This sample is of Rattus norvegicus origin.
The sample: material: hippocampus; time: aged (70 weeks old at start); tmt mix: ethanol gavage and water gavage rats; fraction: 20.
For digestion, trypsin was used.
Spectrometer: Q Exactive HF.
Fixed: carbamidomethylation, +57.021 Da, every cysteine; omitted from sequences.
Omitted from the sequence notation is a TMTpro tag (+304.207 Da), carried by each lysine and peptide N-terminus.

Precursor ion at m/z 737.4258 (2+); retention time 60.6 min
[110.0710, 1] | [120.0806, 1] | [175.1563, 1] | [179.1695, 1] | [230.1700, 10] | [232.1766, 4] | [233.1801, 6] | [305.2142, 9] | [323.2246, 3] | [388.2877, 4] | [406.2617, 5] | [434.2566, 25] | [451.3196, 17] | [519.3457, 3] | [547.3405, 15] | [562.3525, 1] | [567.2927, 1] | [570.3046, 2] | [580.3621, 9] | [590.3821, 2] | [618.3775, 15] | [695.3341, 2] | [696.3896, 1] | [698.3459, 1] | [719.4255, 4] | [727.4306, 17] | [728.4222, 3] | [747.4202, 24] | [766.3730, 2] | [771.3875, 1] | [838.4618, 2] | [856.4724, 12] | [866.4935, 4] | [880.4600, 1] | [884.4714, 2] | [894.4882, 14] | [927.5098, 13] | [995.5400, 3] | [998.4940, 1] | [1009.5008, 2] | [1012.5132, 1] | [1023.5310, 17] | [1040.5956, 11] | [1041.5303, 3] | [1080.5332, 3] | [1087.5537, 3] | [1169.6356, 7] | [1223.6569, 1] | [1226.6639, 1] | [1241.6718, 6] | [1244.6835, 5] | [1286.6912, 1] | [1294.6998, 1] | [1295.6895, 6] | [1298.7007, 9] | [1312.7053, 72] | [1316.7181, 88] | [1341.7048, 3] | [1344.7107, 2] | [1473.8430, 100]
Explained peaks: prec (1473.8430) | b1 (434.2566) | b4 (747.4202) | b6 (1023.5310) | y3 (727.4306) | y1 (451.3196) | b3 (618.3775) | b2 (547.3405) | b5 (894.4882) | y5 (927.5098) | y4 (856.4724) | y6 (1040.5956) | y2 (580.3621) | intact tag (305.2142) | a1 (406.2617) | a5 (866.4935) | a4 (719.4255) | prec-18^2 (728.4222) | a2 (519.3457) | a6 (995.5400) | a3 (590.3821) | y4-18 (838.4618) | y2-18 (562.3525) | imm(F) (120.0806)
Proposed peptide: ELAEFEK 99%
Modified residues: only the fixed ones | Chemical formula: C55[13C]14H110N10[15N]4O20 | Calculated monoisotopic mass: 1472.8372 Da | Error: -0.1 ppm | Backbone bonds with an ion: 6 of 6 | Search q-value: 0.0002 | Protein match: Spermidine/spermine N1-acetyltransferase family member 2 (Sat2, A0A0G2K1J8) | Position in protein: 107-113 | Species: Rattus norvegicus | Order not shown by the fragments: none